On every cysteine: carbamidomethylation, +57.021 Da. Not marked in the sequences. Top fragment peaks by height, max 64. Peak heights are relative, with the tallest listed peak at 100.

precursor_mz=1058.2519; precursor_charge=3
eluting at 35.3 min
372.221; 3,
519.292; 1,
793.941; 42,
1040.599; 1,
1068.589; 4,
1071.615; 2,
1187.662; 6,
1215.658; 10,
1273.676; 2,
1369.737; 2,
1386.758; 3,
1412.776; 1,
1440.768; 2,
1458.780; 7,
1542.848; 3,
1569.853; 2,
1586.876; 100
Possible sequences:
* SM[Oxidation]KFVFVLFLAVTSVMNIVTVQNVEGKR 15%
* SMKFVFVLFLAVTSVM[Oxidation]NIVTVQNVEGKR 15%
* other 70%
The peaks do not settle the modification site.
Measured neutral mass: 3171.734 Da
Interpreted peaks, assuming the first: b14 (1586.876), b14(2+) (793.941), b14-NH3 (1569.853)

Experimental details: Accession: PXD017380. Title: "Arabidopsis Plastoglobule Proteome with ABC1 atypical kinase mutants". Organism(s): Arabidopsis thaliana. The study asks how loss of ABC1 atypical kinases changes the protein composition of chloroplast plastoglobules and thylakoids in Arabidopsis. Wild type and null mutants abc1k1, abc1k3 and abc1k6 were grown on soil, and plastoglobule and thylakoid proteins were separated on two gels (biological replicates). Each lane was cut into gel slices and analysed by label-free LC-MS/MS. Thylakoids pelleted from leaf homogenate; plastoglobules released by sonication and floated on sucrose, lyophilized; SDS-PAGE, lanes cut into 7 or 9 slices, in-gel trypsin digestion; label-free nano-LC-MS/MS on Q Exactive. The protein sample was treated with trypsin for digestion. Spectrometer: Q Exactive.